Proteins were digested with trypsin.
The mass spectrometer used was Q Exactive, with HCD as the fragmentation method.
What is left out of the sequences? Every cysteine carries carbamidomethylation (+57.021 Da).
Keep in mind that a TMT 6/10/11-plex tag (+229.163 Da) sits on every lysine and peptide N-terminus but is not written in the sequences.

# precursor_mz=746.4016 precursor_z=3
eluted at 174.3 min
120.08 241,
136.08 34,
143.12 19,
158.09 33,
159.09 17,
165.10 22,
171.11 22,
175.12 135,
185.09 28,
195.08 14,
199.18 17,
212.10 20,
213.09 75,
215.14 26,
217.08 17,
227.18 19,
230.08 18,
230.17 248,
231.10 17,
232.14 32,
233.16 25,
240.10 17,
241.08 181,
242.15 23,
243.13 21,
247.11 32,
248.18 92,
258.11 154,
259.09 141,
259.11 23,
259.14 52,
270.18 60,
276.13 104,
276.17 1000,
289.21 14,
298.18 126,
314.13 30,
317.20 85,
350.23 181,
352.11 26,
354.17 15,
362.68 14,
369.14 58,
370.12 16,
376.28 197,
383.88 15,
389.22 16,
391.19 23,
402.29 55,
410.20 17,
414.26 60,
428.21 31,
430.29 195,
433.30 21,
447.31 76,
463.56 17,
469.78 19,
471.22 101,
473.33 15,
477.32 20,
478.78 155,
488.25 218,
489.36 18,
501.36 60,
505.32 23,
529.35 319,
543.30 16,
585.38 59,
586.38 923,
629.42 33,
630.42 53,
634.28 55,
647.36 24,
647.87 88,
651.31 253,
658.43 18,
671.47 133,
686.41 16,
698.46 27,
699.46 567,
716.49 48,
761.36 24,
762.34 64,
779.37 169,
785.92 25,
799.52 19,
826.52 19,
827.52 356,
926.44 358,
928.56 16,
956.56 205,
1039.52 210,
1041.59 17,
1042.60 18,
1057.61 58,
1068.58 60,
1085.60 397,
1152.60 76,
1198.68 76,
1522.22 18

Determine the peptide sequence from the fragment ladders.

Given a precursor m/z of 746.4016 and a charge of 3+, the neutral mass equals 2236.183 Da.

Beginning at water plus a proton (19.018), read the y ions from the C-terminus:
y1 175.12: +156.10 = R
y2 276.17: +101.05 = T
y3 391.19: +115.02 = D
y4 488.25: +97.06 = P
y5 651.31: +163.06 = Y
y6 779.37: +128.06 = Q
y7 926.44: +147.07 = F
y8 1039.52: +113.08 = L/I
y9 1152.60: +113.08 = L/I
Interval from the last y ion to the full peptide (MH+): 1084.59 = an unread stretch

With a proton (1.007) as the starting point, the b ladder from the N-terminus reads:
b1 317.20: +316.19 = S with the terminal +229.16
b2 430.29: +113.09 = L/I
b3 529.35: +99.06 = V
b4 586.38: +57.03 = G
b5 699.46: +113.08 = L/I
b6 827.52: +128.06 = Q
b7 956.56: +129.04 = E
b8 1085.60: +129.04 = E
b9 1198.68: +113.08 = L/I

We match the spectrum to SLVGLQEELLFQYPDTR, calculated mass 2236.194 Da. The mass differences alone cannot distinguish L from I.

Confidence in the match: 0.99
Fragment assignments: 120.08 = Imm-F, 136.08 = Imm-Y, 143.12 = GL-CO internal, 158.09 = y1-NH3, 171.11 = GL internal, 175.12 = y1, 185.09 = PD-CO internal, 199.18 = LL-CO internal, 213.09 = PD internal, 215.14 = EL-CO internal, 217.08 = DT internal, 227.18 = LL internal, 230.17 = whole tag, 231.10 = EE-CO internal, 240.10 = QE-H2O internal, 241.08 = EE-H2O internal, 242.15 = LQ internal, 243.13 = EL internal, 258.11 = QE internal, 259.09 = EE internal, 259.14 = y2-NH3, 270.18 = LVG internal, 276.13 = FQ internal, 276.17 = y2, 289.21 = a1, 314.13 = PDT internal, 317.20 = b1, 389.22 = LFQ internal, 391.19 = y3, 402.29 = a2, 428.21 = GLQE internal, 430.29 = b2, 471.22 = y4-NH3, 488.25 = y4, 501.36 = a3, 529.35 = b3, 586.38 = b4, 634.28 = y5-NH3, 651.31 = y5, 671.47 = a5, 699.46 = b5, 761.36 = y6-H2O, 762.34 = y6-NH3, 779.37 = y6, 799.52 = a6, 827.52 = b6, 926.44 = y7, 956.56 = b7, 1039.52 = y8, 1057.61 = a8, 1068.58 = b8-NH3, 1085.60 = b8, 1152.60 = y9, 1198.68 = b9